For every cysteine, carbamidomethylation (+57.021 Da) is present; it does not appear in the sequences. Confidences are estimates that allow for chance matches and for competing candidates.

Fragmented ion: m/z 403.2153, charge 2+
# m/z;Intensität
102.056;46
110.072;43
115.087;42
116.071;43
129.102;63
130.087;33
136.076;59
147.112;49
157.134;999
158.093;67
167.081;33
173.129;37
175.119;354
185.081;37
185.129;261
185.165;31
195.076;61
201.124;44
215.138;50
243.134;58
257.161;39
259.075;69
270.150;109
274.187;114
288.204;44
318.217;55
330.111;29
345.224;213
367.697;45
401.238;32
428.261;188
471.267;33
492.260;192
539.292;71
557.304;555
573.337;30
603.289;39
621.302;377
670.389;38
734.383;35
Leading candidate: ALEM(ox)AVR
ID confidence: very strong
Formula: C33H60N10O11S; Mass error: -0.4 ppm; Share of listed intensity explained: 78%; Cleavages seen: 6 of 6; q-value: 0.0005; Cleavage: one end was not made by the enzyme; Order taken from the database: none
Fragment ions:
- 175.119: y1 +R
- 274.187: y2 +V
- 345.224: y3 +A
- 492.260: y4 +M(ox)
- 621.302: y5 +E
- 734.383: y6 +L
- 367.697: y6(2+)
- 185.129: b2 +AL
- 158.093: y1-17
- 257.161: y2-17
- 428.261: y4-64
- 557.304: y5-64
- 603.289: y5-18
- 670.389: y6-64
- 157.134: a2
- 215.138: int. LE-28
- 243.134: int. LE
- 102.056: immonium E

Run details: The proteins underwent trypsin digestion. MS/MS on Q Exactive HF, fragmentation by HCD.